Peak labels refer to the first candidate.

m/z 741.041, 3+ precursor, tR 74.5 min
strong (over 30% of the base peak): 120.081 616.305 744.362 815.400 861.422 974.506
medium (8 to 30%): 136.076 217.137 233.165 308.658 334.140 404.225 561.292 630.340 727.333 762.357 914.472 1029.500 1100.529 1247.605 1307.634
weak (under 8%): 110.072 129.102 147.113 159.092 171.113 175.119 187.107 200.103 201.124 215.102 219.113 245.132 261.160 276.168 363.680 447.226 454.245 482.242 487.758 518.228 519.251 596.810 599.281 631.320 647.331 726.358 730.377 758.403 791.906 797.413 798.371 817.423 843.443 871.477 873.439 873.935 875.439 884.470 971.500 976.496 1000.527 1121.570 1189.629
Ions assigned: y1 175.12, y2 276.17, y3 404.23, y4 519.25, y5 616.31, y5++ 308.66, y6 744.36, y7 815.40, y8 914.47, y9 1029.50, y10 1100.53, y11 1247.61, y13++ 730.38, b2 245.13, b6 647.33, b7 762.36, b8 861.42, b9 974.51, b10 1121.57, b12 1307.63, y5-NH3 599.28, y6-H2O 726.36, y6-NH3 727.33, y6-H2O++ 363.68, y7-NH3 798.37, a2 217.14, internal-VA 171.11, internal-VD-CO 187.11, internal-AQ 200.10, internal-VD 215.10, internal-FA 219.11, internal-IF-CO 233.17, internal-IF 261.16, internal-FAD 334.14, internal-IFAD 447.23, imm. F 120.08
Proposed peptide: MLVGM[+15.9949]VDVIFADVAQPDQTR (95%)
Formula: C96H157N25O31S2; Calculated monoisotopic mass: 2220.0919 Da; Explained intensity: 78%; Bonds covered: 15 of 19; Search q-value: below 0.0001; Precursor neutral mass: 2220.101 Da

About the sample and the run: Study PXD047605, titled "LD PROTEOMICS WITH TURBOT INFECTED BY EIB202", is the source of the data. Taxonomy: Scophthalmus maximus. Experimental condition: material: liver lipid droplets; time: 48 hours post-injection; treatment: PBS injection (control). Digestion: trypsin. Mass spectrometer: Q Exactive HF. Fragmentation method: HCD.